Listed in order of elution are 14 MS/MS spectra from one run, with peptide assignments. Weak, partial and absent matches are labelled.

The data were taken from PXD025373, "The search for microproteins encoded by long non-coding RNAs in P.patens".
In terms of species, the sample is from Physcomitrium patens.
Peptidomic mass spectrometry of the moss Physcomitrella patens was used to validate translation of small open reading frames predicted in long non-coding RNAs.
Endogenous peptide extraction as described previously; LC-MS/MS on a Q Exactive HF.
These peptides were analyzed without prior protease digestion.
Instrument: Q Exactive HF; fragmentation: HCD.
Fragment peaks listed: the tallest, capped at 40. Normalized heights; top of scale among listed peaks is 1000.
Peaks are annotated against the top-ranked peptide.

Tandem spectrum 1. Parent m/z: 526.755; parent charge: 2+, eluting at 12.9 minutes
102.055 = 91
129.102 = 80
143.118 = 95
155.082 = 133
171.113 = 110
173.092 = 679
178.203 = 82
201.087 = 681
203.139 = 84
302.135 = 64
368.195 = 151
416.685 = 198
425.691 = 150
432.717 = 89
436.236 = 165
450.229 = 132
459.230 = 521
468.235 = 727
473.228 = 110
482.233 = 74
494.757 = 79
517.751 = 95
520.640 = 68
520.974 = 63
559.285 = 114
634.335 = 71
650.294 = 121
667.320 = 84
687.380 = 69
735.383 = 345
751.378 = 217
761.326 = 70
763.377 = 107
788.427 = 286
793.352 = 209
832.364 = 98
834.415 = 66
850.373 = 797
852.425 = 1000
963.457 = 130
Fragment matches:
- imm E, 102.06
- int(GL-CO), 143.12
- int(GL), 171.11
- a_2, 173.09
- b_2, 201.09
- y_2, 203.14
- b_3, 302.14
- b_8-H2O(2+), 416.69
- b_8(2+), 425.69
- b_9-H2O(2+), 473.23
- b_9(2+), 482.23
- precursor-CH4SO(2+), 494.76
- precursor-H2O(2+), 517.75
- b_5, 559.29
- y_7-CH4SO, 687.38
- y_7, 751.38
- y_8-CH4SO, 788.43
- b_7, 793.35
- b_8-H2O, 832.36
- y_8-H2O, 834.42
- b_8, 850.37
- y_8, 852.43
- b_9, 963.46
Shortlist: {"AETTRSM(+15.99)GLA": "98%"}
Bond coverage: 6 of 9

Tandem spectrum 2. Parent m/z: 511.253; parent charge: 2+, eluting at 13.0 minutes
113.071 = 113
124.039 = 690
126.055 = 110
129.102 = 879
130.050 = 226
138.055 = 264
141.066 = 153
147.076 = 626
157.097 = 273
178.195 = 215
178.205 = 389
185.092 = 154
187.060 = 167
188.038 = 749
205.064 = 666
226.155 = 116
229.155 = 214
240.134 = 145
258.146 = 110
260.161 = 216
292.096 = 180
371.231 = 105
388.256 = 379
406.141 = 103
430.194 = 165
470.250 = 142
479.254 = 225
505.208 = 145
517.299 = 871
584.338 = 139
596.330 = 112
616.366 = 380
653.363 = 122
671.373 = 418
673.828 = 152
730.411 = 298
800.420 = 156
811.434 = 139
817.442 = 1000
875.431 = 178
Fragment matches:
- y_1-NH3, 130.05
- b_2-CH4SO, 141.07
- y_1, 147.08
- b_2, 205.06
- int(EK-H2O), 240.13
- int(EK), 258.15
- y_2, 260.16
- b_3, 292.10
- y_3-NH3, 371.23
- y_3, 388.26
- b_4, 406.14
- int(SNVE), 430.19
- precursor-CH4SO(2+), 479.25
- b_5, 505.21
- y_4, 517.30
- y_5, 616.37
- y_6, 730.41
- y_7-NH3, 800.42
- b_8-CH4SO, 811.43
- y_7, 817.44
- b_8, 875.43
Shortlist: {"GM(+15.99)SNVEKIQ": "99%"}
Bond coverage: 7 of 8

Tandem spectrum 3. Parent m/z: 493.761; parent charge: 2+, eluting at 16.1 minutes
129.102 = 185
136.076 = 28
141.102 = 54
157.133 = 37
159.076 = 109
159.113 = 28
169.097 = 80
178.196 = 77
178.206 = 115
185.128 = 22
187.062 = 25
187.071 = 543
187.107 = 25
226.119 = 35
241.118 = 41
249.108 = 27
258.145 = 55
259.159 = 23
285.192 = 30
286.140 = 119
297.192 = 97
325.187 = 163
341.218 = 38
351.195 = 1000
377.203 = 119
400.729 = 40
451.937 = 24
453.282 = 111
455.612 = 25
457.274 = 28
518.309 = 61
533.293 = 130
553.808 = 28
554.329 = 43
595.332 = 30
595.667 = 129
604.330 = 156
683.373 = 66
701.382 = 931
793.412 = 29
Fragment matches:
- int(PA-CO), 141.10
- a_2, 159.08
- int(PA), 169.10
- b_2, 187.07
- int(PAG), 226.12
- y_2, 249.11
- a_3, 258.15
- int(GVK), 285.19
- b_3, 286.14
- int(VPAG), 325.19
- y_7(2+), 351.20
- y_3, 377.20
- y_8(2+), 400.73
- int(PAGVK), 453.28
- y_5, 533.29
- int(PAGVKT), 554.33
- y_6, 604.33
- y_7-H2O, 683.37
- y_7, 701.38
Shortlist: {"DAVPAGVKTE": "98%"}
Bond coverage: 6 of 9

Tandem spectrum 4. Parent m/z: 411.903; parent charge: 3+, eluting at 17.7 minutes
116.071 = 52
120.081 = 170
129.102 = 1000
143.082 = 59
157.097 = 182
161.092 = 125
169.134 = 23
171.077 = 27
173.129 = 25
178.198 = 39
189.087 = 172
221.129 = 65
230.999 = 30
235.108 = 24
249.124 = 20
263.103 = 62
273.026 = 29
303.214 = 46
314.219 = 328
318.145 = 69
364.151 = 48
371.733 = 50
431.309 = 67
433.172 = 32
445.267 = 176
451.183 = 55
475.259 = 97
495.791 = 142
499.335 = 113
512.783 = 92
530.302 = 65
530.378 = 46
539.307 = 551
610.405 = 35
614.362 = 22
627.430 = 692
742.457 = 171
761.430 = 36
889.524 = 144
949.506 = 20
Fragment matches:
- imm F, 120.08
- a_2, 129.10
- b_2, 157.10
- int(ST-CO), 161.09
- int(ST-H2O), 171.08
- int(ST), 189.09
- int(TF-CO), 221.13
- int(FD-CO), 235.11
- int(TF), 249.12
- int(FD), 263.10
- y_2, 303.21
- y_5(2+), 314.22
- int(TFD), 364.15
- y_6(2+), 371.73
- y_3, 431.31
- y_7(2+), 445.27
- int(STFD), 451.18
- y_8(2+), 495.79
- y_9-H2O(2+), 530.30
- y_4, 530.38
- y_9(2+), 539.31
- y_5-NH3, 610.41
- y_5, 627.43
- y_6, 742.46
- y_7, 889.52
Shortlist: {"GVSTFDPVKRK": "99%"}
Bond coverage: 8 of 10

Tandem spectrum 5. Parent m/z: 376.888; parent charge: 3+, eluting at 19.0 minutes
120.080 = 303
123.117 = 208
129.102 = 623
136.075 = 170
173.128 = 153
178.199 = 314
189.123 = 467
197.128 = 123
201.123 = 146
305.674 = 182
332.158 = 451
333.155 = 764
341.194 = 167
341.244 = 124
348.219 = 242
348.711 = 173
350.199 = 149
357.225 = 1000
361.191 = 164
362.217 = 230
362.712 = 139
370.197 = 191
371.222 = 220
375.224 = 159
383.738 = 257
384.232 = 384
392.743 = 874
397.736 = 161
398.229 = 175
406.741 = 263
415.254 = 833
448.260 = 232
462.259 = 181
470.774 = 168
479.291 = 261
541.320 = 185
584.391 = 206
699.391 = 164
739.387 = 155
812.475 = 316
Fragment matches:
- y_2, 189.12
- b_6-H2O(2+), 305.67
- b_7-H2O(2+), 362.22
- b_7-NH3(2+), 362.71
- b_7(2+), 371.22
- b_8-H2O(2+), 397.74
- b_8-NH3(2+), 398.23
- b_8(2+), 406.74
- b_9-NH3(2+), 462.26
- b_9(2+), 470.77
- b_5, 541.32
- b_8, 812.48
Shortlist: {"RAKANSLAQLG": "80%", "other": "20%"}

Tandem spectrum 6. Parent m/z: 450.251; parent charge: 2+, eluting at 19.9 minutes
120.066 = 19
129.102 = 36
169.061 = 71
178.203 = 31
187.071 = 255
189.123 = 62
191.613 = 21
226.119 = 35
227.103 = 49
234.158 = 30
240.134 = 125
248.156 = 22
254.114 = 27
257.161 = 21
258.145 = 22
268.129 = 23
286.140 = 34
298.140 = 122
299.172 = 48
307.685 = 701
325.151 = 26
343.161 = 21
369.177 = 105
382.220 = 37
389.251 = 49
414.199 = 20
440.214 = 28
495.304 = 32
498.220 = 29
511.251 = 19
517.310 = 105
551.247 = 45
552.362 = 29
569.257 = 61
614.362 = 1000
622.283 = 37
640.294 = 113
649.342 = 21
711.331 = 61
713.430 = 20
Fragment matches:
- y_1, 120.07
- b_2-H2O, 169.06
- b_2, 187.07
- int(PQ), 226.12
- a_3, 258.15
- b_3-H2O, 268.13
- b_3, 286.14
- y_5-NH3(2+), 299.17
- y_5(2+), 307.69
- int(PQR), 382.22
- y_3, 389.25
- int(PQRL), 495.30
- b_5, 511.25
- y_4, 517.31
- y_5, 614.36
- b_6-H2O, 649.34
- y_6, 713.43
Shortlist: {"EGVPQRLT": "95%"}
Bond coverage: 5 of 7

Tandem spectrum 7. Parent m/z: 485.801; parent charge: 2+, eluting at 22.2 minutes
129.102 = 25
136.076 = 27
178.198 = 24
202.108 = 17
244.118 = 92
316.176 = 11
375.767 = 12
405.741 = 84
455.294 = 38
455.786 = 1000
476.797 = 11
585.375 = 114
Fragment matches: none
Shortlist: unidentified

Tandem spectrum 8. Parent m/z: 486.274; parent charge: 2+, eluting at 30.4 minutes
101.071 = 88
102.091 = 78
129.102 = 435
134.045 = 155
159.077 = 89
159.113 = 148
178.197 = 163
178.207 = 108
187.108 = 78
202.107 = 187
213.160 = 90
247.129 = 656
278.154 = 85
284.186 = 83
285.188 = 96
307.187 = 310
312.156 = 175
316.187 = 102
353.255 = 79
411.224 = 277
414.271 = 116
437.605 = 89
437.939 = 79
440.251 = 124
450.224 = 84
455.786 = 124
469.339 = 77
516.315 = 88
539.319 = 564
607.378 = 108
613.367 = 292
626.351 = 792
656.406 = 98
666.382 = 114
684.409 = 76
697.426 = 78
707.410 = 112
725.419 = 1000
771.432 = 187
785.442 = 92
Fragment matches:
- y_1, 134.05
- a_2, 159.11
- b_2, 187.11
- y_2, 247.13
- int(PDV), 312.16
- int(PDVV), 411.22
- int(VKPD), 440.25
- b_6, 626.35
- a_7, 697.43
- b_7-H2O, 707.41
- b_7, 725.42
- y_7, 785.44
Shortlist: {"SVKPDVVLD": "80%", "other": "20%"}

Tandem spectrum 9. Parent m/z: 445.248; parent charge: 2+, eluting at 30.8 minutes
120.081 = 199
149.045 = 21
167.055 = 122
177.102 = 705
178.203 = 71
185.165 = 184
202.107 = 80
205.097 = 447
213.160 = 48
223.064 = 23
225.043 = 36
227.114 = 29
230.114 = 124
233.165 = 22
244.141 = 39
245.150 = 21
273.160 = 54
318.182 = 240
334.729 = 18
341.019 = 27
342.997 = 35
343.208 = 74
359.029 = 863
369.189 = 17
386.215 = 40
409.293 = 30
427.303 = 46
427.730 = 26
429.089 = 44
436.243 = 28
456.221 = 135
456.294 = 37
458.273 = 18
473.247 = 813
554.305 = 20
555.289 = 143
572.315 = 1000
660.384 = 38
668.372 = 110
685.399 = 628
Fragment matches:
- imm F, 120.08
- a_2, 177.10
- int(LV-CO), 185.17
- b_2, 205.10
- int(LV), 213.16
- y_2, 230.11
- int(SR), 244.14
- b_3, 318.18
- int(VSR), 343.21
- y_3-NH3, 369.19
- y_3, 386.22
- precursor-H2O(2+), 436.24
- y_4-NH3, 456.22
- int(LVSR), 456.29
- y_4, 473.25
- y_5-H2O, 554.31
- y_5-NH3, 555.29
- y_5, 572.32
- b_6, 660.38
- y_6-NH3, 668.37
- y_6, 685.40
Shortlist: {"GFLVSRPN": "95%"}
Bond coverage: 5 of 7

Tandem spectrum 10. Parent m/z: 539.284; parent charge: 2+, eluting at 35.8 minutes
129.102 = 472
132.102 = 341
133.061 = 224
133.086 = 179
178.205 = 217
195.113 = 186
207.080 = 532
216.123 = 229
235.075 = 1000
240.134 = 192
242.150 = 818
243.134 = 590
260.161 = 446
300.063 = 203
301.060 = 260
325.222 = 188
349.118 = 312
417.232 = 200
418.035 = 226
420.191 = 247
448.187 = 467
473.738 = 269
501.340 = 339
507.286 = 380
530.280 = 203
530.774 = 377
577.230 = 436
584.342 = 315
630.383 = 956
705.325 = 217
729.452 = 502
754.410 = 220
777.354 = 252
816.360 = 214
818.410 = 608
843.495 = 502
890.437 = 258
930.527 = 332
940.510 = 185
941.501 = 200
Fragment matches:
- y_1, 132.10
- a_2, 207.08
- b_2, 235.08
- y_2-H2O, 242.15
- y_2-NH3, 243.13
- y_2, 260.16
- b_3, 349.12
- a_4, 420.19
- b_4, 448.19
- b_8(2+), 473.74
- y_4, 501.34
- precursor-CH4SO(2+), 507.29
- precursor-H2O(2+), 530.28
- precursor-NH3(2+), 530.77
- b_5, 577.23
- y_5, 630.38
- b_6, 705.33
- y_6, 729.45
- b_7-CH4SO, 754.41
- b_7, 818.41
- y_7, 843.50
- y_8, 930.53
Shortlist: {"M(+15.99)SNVEKIQL": "99%"}
Bond coverage: 8 of 8

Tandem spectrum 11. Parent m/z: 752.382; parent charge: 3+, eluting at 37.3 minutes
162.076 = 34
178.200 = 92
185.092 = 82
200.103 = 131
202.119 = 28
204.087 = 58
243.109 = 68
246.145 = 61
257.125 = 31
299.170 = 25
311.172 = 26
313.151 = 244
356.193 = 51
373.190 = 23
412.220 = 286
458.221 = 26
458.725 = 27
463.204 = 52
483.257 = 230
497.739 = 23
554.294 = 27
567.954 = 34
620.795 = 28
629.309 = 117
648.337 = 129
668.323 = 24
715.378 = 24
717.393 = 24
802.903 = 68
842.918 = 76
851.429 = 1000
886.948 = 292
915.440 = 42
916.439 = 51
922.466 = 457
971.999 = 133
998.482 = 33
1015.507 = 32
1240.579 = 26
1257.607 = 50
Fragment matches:
- b_2, 185.09
- int(AQ), 200.10
- int(AQV), 299.17
- b_3, 313.15
- b_4, 412.22
- b_5, 483.26
- b_6, 554.29
- y_12(2+), 648.34
- y_15(2+), 802.90
- y_16-NH3(2+), 842.92
- y_16(2+), 851.43
- y_17(2+), 886.95
- y_18(2+), 922.47
- y_19(2+), 972.00
Shortlist: {"(+42.01)-AAQVAAPPPDSQPRGPPRNVMG": "90%"}
Bond coverage: 7 of 21

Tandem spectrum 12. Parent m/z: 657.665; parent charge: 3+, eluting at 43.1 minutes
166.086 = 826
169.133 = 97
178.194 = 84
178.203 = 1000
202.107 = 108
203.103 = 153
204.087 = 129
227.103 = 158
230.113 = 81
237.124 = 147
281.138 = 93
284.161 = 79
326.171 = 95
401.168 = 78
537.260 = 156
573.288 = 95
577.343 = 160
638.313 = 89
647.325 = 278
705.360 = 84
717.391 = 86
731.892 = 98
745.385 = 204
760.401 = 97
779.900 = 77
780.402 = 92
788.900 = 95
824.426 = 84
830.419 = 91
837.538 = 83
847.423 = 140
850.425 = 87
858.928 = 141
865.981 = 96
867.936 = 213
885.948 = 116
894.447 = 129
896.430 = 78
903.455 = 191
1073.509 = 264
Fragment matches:
- y_1, 166.09
- int(TGA), 230.11
- y_2, 237.12
- int(SPV), 284.16
- b_13-H2O(2+), 638.31
- b_15(2+), 745.39
- b_7, 760.40
- b_16-H2O(2+), 779.90
- b_16-H2O(2+) isotope, 780.40
- b_16(2+), 788.90
- b_8, 847.42
- b_18-H2O(2+), 858.93
- b_18(2+), 867.94
- b_19-H2O(2+), 894.45
- b_19(2+), 903.46
Shortlist: {"ANEGFKLSKGSSSPVSTGAF": "90%"}
Bond coverage: 6 of 19

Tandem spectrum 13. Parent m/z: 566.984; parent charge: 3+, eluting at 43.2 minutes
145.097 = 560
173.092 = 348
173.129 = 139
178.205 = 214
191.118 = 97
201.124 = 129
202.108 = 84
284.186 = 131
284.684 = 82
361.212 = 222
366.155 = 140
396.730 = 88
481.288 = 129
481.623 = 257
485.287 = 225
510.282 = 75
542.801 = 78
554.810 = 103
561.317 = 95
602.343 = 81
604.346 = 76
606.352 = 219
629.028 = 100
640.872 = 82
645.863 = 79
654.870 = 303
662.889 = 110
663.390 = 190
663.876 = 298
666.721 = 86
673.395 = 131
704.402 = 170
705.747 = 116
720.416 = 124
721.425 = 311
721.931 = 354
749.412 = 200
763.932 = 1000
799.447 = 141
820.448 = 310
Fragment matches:
- a_2, 145.10
- b_2, 173.09
- y_2-H2O, 201.12
- precursor-NH3(3+), 561.32
- y_11(2+), 606.35
- y_12-H2O(2+), 654.87
- y_12(2+), 663.88
- y_13(2+), 720.42
- y_14(2+), 763.93
- y_15(2+), 799.45
Shortlist: {"TASIDEVVRQGPKVVT": "90%"}
Bond coverage: 5 of 15

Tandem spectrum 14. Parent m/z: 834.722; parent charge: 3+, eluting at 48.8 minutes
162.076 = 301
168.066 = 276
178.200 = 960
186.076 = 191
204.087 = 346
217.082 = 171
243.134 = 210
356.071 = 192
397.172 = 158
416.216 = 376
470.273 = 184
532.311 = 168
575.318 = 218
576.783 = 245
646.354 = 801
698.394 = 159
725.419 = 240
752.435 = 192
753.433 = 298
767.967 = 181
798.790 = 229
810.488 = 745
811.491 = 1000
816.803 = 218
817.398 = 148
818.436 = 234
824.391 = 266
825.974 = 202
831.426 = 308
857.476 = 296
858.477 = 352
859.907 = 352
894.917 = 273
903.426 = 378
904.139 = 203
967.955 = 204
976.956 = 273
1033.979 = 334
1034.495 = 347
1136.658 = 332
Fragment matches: none
Shortlist: unidentified